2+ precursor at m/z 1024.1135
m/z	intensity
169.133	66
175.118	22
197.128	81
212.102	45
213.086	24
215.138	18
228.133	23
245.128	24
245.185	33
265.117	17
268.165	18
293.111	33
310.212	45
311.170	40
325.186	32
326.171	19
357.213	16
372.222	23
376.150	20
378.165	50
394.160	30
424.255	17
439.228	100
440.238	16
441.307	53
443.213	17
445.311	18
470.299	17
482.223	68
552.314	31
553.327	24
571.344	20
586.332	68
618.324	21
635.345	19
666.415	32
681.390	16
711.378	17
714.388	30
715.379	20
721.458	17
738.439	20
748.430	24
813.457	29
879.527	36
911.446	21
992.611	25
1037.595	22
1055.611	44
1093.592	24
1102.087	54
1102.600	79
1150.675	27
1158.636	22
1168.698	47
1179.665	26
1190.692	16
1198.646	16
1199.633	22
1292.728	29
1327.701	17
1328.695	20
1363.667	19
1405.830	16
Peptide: LLSGVTIASGGVLPNINPVLL
Assignment confidence: highly likely
Residues the ladder does not order: L1-V5, I7-V12, P14-N17, P18-V19
Interpreted peaks: 245.185 (y2) | 441.307 (y4) | 879.527 (y8) | 992.611 (y9) | 470.299 (b5) | 571.344 (b6) | 1055.611 (b12) | 1168.698 (b13) | 553.327 (b6-H2O) | 666.415 (b7-H2O) | 1037.595 (b12-H2O) | 1150.675 (b13-H2O)

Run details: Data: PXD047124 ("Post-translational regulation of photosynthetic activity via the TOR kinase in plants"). Material from Nicotiana benthamiana was analysed. For digestion, trypsin was used. The spectra come from Q Exactive, and fragmentation was by HCD.